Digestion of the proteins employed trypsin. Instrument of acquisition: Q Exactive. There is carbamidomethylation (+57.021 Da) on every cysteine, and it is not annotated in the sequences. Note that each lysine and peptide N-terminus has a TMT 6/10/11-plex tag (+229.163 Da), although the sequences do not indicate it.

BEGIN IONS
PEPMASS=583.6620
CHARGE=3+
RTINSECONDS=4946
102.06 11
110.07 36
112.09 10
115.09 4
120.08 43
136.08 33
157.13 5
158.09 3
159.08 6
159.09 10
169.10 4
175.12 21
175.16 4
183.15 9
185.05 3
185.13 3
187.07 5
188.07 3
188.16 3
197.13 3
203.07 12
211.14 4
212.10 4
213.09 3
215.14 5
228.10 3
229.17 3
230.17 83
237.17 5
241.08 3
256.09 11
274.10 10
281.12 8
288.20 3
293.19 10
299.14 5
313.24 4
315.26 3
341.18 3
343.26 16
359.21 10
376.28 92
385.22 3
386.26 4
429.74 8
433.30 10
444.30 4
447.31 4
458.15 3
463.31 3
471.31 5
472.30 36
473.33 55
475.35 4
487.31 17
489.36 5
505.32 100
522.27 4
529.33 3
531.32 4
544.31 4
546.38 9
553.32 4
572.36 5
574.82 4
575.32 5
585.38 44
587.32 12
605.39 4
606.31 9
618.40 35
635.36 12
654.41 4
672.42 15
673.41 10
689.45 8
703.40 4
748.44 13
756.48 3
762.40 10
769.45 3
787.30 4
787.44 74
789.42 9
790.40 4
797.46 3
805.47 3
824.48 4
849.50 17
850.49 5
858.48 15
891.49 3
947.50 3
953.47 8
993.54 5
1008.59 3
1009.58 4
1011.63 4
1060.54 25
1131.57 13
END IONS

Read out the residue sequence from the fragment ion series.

In neutral form, the 3+ precursor at m/z 583.6620 has a mass of 1747.964 Da.

Take water plus a proton (19.018) as the start and read the y series from the C-terminus:
y1 376.28: +357.26 = K(+229.16)
y2 505.32: +129.04 = E
y3 618.40: +113.08 = L/I
y4 689.45: +71.05 = A
y6 891.49: +202.04 = a gap that fits D + S (order open)
From the last y ion to the whole peptide (MH+): 857.48 = a gap that this step does not resolve

Reading from the N-terminal end, the b series starts at a proton (1.007):
b1 359.21: +358.20 = E with the terminal +229.16
b2 472.30: +113.09 = L/I
b3 585.38: +113.08 = L/I
b4 672.42: +87.04 = S
b5 787.44: +115.02 = a gap consistent with D
b6 858.48: +71.04 = A
b8 1060.54: +202.06 = a gap that fits A + M, or D + S (order open)
b9 1131.57: +71.03 = A
From the last b ion up to MH+ less water: 599.39 = a gap that this step does not resolve

The steps fix ELLS[115.02]A[202.06]ALEK, where a mass stands for residues that they leave open. Mass does not tell L from I, so L stands for either.

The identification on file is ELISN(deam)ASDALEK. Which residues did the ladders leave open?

- N(deam): calculated 115.027, observed 115.02
- SD: calculated 202.059, observed 202.06
Whole peptide: calculated 1747.961 Da, measured 1747.964.

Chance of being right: 99%
Fragment matches: {"102.06": "imm(E)", "157.13": "int AL-CO", "159.08": "int AS", "185.05": "int SN(deam)-H2O", "185.13": "int AL", "187.07": "int N(deam)A", "203.07": "int SN(deam)", "230.17": "cleaved tag", "256.09": "int SN(deam)A-H2O", "274.10": "int SN(deam)A", "359.21": "b1", "376.28": "y1", "444.30": "a2", "472.30": "b2", "487.31": "y2-H2O", "505.32": "y2", "585.38": "b3", "618.40": "y3", "654.41": "b4-H2O", "672.42": "b4", "689.45": "y4", "787.44": "b5", "858.48": "b6", "891.49": "y6", "1060.54": "b8", "1131.57": "b9"}